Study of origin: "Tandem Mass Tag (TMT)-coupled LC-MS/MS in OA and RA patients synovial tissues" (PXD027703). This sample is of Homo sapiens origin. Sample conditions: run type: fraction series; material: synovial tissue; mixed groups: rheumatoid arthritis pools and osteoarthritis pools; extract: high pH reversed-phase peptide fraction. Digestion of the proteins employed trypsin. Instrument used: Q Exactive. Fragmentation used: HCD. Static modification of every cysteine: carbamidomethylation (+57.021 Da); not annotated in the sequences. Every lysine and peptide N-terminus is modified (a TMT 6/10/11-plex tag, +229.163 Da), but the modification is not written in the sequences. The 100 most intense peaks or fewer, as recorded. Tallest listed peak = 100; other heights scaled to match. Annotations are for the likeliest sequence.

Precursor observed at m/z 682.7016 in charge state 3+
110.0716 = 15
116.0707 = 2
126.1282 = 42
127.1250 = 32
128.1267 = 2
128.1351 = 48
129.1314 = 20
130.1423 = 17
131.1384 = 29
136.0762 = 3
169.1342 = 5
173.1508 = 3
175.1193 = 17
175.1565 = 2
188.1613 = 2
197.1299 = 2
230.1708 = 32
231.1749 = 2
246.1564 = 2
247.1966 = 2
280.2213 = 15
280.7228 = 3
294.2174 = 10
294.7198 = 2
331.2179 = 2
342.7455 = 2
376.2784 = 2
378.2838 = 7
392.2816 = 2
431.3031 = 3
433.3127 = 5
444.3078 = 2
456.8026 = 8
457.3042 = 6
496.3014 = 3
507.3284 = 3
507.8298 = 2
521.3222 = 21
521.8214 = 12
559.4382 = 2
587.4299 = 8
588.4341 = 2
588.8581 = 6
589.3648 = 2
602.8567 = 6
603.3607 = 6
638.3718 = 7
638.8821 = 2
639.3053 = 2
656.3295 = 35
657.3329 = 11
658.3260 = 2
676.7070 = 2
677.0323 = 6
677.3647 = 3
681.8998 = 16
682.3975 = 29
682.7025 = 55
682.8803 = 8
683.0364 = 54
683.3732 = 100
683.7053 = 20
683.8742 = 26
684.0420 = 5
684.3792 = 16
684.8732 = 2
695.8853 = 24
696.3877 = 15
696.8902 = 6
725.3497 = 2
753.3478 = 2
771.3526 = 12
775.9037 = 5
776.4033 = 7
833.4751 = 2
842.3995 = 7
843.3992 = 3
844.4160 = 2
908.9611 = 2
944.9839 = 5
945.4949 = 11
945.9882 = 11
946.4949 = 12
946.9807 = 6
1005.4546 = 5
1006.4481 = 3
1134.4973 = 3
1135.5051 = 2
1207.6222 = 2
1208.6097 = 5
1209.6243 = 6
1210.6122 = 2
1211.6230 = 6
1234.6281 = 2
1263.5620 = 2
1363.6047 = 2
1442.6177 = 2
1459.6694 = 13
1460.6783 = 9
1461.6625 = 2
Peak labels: 175.1193: y1 | 246.1564: y2 | 496.3014: y4 | 656.3295: y5 | 771.3526: y6 | 842.3995: y7 | 1005.4546: y8 | 1134.4973: y9 | 1263.5620: y10 | 1459.6694: y12 | 587.4299: b1 | 294.2174: b1++ | 342.7455: b2++ | 392.2816: b3++ | 456.8026: b4++ | 521.3222: b5++ | 602.8567: b6++ | 638.3718: b7++ | 695.8853: b8++ | 775.9037: b9++ | 844.4160: b10++ | 639.3053: y5-NH3 | 1442.6177: y12-NH3 | 559.4382: a1 | 676.7070: precursor-H2O+++ | 677.0323: precursor-NH3+++ | 682.7025: precursor+++ | 169.1342: int(PV-CO) | 197.1299: int(PV) | 110.0716: Imm-H | 136.0762: Imm-Y | 230.1708: whole tag | 126.1282: reporter ion | 127.1250: reporter ion | 128.1267: reporter ion | 128.1351: reporter ion | 129.1314: reporter ion | 130.1423: reporter ion | 131.1384: reporter ion | 231.1749: whole tag 13C | 294.7198: b1++ 13C | 457.3042: b4++ 13C | 521.8214: b5++ 13C | 588.4341: b1 13C | 603.3607: b6++ 13C | 657.3329: y5 13C | 677.3647: precursor-NH3+++ 13C | 683.0364: precursor+++ 13C | 683.3732: precursor+++ 13C2 | 683.7053: precursor+++ 13C3 | 696.3877: b8++ 13C | 696.8902: b8++ 13C2 | 776.4033: b9++ 13C | 843.3992: y7 13C | 1135.5051: y9 13C | 1460.6783: y12 13C
Likeliest peptide: KPVEEYAN(+0.98)CHLAR
Confidence in the match: 99%
Elemental formula: C84[13C]8H146N22[15N]2O26S
Monoisotopic mass: 2045.0770 Da
Precursor error: +2.9 ppm
Intensity explained: 75%
Bond coverage: 12 of 12
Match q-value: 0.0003
Order taken from the database: none